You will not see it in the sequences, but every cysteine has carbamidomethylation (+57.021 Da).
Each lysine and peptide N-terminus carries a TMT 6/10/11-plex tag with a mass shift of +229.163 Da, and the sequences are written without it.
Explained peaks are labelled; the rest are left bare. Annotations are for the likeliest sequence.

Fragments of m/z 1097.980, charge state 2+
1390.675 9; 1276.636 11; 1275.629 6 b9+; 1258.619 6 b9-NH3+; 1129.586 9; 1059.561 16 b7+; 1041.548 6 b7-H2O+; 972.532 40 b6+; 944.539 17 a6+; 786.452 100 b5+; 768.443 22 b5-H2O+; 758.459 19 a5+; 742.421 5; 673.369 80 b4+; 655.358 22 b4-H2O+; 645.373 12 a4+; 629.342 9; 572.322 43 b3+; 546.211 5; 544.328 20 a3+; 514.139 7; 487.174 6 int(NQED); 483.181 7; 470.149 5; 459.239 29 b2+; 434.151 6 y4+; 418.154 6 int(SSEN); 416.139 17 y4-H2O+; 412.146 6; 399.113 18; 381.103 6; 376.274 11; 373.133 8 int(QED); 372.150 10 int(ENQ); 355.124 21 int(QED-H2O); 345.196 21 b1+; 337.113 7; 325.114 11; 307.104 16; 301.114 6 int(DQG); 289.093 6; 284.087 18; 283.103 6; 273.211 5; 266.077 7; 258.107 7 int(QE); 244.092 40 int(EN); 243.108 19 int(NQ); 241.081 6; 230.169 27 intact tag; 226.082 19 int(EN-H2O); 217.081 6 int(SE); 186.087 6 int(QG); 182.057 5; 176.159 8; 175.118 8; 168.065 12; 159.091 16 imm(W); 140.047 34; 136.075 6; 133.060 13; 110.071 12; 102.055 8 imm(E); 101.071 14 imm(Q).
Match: DNLTLWSSENQEDQGDD
Chance of being right: 0.99
Modifications: only the fixed ones | Elemental formula: C87[13C]4H136N23[15N]O39 | Matched intensity: 71% | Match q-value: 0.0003 | Source protein: 14-3-3 domain-containing protein (NEMVEDRAFT_v1g184113, A7S0E0) | Protein positions: 226-242 | Taxon: Nematostella vectensis

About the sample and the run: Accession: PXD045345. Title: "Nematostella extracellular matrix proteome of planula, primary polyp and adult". The sample was obtained from Nematostella vectensis. Sample conditions: material: decellularized mesoglea (extracellular matrix). The peptides result from digestion with trypsin. MS instrument: Q Exactive.